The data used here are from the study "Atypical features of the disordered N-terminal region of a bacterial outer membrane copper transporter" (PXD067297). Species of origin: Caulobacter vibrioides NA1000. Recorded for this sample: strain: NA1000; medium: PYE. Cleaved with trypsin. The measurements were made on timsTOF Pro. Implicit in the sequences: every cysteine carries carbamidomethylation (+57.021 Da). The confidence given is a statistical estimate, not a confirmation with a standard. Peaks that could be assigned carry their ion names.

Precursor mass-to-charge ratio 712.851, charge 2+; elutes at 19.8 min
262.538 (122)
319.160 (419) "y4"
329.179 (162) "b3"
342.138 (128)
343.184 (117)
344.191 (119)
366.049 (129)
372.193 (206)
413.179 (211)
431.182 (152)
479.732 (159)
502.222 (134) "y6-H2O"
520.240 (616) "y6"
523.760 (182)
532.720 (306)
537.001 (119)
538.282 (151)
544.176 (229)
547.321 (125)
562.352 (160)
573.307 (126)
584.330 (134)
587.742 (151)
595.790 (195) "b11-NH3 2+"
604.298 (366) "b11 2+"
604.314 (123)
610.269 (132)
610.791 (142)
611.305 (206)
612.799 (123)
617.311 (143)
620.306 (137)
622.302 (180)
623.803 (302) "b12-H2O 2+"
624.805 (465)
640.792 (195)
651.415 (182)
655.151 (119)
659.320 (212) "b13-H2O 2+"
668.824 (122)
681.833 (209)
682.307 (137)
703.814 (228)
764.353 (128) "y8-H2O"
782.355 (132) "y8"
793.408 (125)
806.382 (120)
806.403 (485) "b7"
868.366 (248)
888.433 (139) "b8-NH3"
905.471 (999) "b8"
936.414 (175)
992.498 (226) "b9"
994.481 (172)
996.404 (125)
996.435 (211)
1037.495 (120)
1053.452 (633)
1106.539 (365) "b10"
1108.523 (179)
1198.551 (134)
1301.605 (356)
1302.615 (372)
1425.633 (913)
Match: NLTDKAYVSNTGAA
Confidence: confident
Intensity explained: 33%
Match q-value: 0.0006
From protein: TonB dependent receptor (CCNA_03615, A0A0H3CDK2)
Location: 647-660
Protein's organism: Caulobacter vibrioides
Measured neutral mass: 1423.687 Da
Specificity: one end was not made by the enzyme
Order taken from the database: N1-T3, D4-A6, G12-A14